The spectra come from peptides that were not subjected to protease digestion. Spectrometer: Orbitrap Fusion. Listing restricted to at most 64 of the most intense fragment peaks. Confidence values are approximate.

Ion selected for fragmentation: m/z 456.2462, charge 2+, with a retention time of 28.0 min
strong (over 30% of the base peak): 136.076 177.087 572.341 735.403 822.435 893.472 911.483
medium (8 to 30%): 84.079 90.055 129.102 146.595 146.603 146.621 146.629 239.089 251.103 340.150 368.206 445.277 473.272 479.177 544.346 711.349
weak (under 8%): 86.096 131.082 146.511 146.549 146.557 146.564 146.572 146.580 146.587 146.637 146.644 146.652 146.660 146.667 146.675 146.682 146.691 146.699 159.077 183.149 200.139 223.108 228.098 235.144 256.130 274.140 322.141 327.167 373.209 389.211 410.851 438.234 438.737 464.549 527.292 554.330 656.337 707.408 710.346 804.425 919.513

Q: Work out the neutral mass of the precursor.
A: The calculation (m/z − 1.00728) × 2 returns 910.478 Da.

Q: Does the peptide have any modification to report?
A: No.

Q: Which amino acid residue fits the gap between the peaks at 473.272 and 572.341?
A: Observed difference: 99.069. Matching residue: valine (V). Residue mass: 99.068.

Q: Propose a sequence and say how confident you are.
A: KASSVVYSA - 0.99

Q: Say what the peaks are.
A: b7 at 735.403 | b6 at 572.341 | b8 at 822.435 | imm(Y) at 136.076 | y2 at 177.087 | precursor at 911.483 | imm(K-NH3) at 84.079 | b5 at 473.272 | y1 at 90.055 | y3 at 340.150 | b7 2+ at 368.206 | a5 at 445.277 | int. YS at 251.103 | a6 at 544.346 | y2-H2O at 159.077 | int. YS-CO at 223.108 | b6-H2O at 554.330 | a7 at 707.408 | int. SSVV at 373.209 | b2 at 200.139 | int. SSV-H2O at 256.130 | b8-H2O at 804.425 | int. SSV at 274.140 | y3-H2O at 322.141

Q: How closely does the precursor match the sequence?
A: Calc. m/z 456.2453, error +2.0 ppm.

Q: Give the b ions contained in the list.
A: b2, b5, b6, b7 and b8.

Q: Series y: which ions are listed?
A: y1, y2 and y3.